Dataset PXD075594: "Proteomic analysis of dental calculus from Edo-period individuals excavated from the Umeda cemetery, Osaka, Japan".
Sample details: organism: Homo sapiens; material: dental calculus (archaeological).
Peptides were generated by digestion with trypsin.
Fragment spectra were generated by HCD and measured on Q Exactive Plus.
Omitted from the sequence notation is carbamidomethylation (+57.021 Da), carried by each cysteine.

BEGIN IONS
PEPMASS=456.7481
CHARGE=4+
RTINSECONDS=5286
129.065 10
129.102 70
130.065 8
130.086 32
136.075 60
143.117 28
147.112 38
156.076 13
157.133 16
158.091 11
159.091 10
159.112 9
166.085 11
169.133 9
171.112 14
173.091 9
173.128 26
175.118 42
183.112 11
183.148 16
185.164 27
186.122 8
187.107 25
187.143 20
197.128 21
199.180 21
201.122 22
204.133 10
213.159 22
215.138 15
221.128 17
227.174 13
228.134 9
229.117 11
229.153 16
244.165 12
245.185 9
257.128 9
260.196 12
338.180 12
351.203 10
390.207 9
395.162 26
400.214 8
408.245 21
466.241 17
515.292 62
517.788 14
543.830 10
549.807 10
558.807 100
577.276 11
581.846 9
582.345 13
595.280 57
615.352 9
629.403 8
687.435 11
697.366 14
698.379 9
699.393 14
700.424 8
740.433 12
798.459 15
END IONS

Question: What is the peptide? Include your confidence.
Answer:
1. TVHGAEISDVVRAVASGR (secure, 99%)

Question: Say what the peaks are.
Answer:
- 158.09: y1-NH3+
- 173.13: a2+
- 175.12: y1+
- 183.11: b2-H2O+
- 201.12: b2+
- 338.18: b3+
- 390.21: y4+
- 408.25: y8++
- 466.24: b5+
- 515.29: y10++
- 549.81: y11-H2O++
- 558.81: y11++
- 577.28: b6-H2O+
- 595.28: b6+
- 615.35: y12++
- 699.39: y7-NH3+
- 798.46: y8-NH3+